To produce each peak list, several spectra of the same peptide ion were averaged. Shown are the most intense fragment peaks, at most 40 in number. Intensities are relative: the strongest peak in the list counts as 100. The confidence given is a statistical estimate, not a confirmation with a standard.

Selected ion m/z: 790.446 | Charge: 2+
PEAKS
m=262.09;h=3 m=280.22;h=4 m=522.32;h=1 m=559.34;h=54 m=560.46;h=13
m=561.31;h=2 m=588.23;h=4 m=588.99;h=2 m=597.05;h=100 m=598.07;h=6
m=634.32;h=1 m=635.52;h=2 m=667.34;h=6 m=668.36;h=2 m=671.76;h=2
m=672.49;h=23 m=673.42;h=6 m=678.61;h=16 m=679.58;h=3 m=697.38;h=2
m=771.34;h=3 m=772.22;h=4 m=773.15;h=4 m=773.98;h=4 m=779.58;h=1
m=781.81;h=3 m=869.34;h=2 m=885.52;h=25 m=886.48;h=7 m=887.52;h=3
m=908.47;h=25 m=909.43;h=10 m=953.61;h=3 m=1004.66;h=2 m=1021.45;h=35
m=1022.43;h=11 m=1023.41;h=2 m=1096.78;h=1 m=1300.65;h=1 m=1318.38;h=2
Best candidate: Q[-17.0265]IYPPINVLPSLSR 99%
Modified residues: cyclisation to pyroglutamate on Q1
Elemental formula: C74H118N18O20
Intensity explained: 85%
Bonds covered: 7 of 13
Order taken from the database: Q1-I2, P4-I6, P10-L12, S13-R14
Fragment annotation: y2 at 262.09; y5 at 559.34; y5 13C at 560.46; y11^2 at 597.05; a6 at 667.34; y6 at 672.49; y6 13C at 673.42; y12^2 at 678.61; y7 at 771.34; y8 at 885.52; y8 13C at 886.48; b8 at 908.47; b8 13C at 909.43; b9-17 at 1004.66; b9 at 1021.45; b9 13C at 1022.43; b12-18 at 1300.65

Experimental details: Origin (species): Plasmodium falciparum. Spectra were acquired by CID fragmentation. The fragment scans are low resolution (about ±0.5 m/z).